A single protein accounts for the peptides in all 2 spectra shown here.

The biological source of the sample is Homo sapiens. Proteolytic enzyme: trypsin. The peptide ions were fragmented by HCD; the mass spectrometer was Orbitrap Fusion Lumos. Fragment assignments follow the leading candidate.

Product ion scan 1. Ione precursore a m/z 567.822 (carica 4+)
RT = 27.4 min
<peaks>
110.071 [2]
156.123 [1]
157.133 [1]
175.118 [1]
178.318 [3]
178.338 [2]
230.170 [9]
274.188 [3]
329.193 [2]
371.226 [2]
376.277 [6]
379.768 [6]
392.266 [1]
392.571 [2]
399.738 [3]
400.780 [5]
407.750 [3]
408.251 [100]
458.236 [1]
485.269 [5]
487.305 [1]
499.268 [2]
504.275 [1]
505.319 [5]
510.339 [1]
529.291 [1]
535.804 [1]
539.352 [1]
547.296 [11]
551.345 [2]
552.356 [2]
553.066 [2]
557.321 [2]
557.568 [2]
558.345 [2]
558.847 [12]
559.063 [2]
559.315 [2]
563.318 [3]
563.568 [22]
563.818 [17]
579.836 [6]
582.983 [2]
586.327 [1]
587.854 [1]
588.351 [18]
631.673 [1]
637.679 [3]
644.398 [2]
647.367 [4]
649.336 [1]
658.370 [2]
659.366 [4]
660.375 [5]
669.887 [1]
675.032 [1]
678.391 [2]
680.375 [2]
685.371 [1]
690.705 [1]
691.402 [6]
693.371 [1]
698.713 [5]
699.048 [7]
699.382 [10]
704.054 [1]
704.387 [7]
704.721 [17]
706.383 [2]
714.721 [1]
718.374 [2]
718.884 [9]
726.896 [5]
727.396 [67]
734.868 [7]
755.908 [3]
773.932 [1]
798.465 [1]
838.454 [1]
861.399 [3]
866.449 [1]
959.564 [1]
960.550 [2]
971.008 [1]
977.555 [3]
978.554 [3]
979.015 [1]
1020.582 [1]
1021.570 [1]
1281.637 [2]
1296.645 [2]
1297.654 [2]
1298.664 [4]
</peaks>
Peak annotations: 230.170 cleaved tag, 371.226 y4-NH3 2+, 376.277 y1, 392.266 b3-NH3 2+, 392.571 b6 3+, 399.738 y5-NH3 2+, 400.780 b3 2+, 408.251 y5 2+, 485.269 b8 3+, 487.305 y2-H2O, 504.275 b9 3+, 505.319 y2, 547.296 y7 2+, 563.318 p-H2O 4+, 563.568 p-NH3 4+, 563.818 p-NH3 4+ isotope, 579.836 b6-NH3 2+, 588.351 b6 2+, 631.673 b12 3+, 644.398 y3-NH3, 669.887 b7 2+, 718.884 b8-NH3 2+, 727.396 b8 2+, 734.868 y10 2+, 755.908 b9 2+, 798.465 y5-NH3
Candidates:
* [+229.1629]-K[+229.1629]GRPYDYN[+0.9840]GPREK[+229.1629] | high

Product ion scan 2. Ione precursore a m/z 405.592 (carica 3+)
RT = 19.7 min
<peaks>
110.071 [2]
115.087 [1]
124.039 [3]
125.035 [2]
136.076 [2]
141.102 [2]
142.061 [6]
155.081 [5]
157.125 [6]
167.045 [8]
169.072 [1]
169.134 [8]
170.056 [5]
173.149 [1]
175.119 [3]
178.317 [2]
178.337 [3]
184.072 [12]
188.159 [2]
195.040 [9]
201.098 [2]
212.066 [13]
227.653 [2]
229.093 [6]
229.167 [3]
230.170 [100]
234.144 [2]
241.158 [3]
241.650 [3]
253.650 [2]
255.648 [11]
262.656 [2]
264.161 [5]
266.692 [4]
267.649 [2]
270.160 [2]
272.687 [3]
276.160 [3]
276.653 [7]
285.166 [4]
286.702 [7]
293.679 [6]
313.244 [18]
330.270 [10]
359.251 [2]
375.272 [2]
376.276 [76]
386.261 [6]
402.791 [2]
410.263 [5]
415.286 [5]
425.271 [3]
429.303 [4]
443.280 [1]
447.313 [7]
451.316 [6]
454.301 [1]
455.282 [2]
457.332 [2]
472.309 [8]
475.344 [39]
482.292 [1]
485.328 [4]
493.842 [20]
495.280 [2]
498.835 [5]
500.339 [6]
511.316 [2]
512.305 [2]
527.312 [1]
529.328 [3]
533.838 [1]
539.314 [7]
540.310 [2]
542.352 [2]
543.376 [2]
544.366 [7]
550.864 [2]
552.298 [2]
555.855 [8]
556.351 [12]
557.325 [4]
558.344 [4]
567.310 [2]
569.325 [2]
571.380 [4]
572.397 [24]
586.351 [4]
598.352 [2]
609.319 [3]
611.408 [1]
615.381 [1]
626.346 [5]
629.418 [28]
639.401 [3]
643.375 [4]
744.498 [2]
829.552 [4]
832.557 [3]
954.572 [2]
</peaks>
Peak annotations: 201.098 a2, 212.066 b2-NH3, 229.093 b2, 230.170 cleaved tag, 285.166 b3-NH3 2+, 286.702 y3 2+, 293.679 b3 2+, 359.251 y1-NH3, 376.276 y1, 457.332 y2-H2O, 475.344 y2, 485.328 y5-NH3 2+, 493.842 y5 2+, 529.328 NK[+229.1629]G internal, 542.352 y6-NH3 2+, 550.864 y6 2+, 569.325 b3-NH3, 572.397 y3, 586.351 b3, 611.408 y4-H2O, 615.381 a4, 626.346 b4-NH3, 629.418 y4, 643.375 b4
Candidates:
* NNK[+229.1629]GPVK[+229.1629] | high

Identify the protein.
Protein disulfide-isomerase A4 (PDIA4, P13667).

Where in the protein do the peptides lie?
KGRPYDYNGPREK (260-272), NNKGPVK (522-528).

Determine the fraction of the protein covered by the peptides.
Of the 645 residues in the protein, the peptides cover 20, or 3%.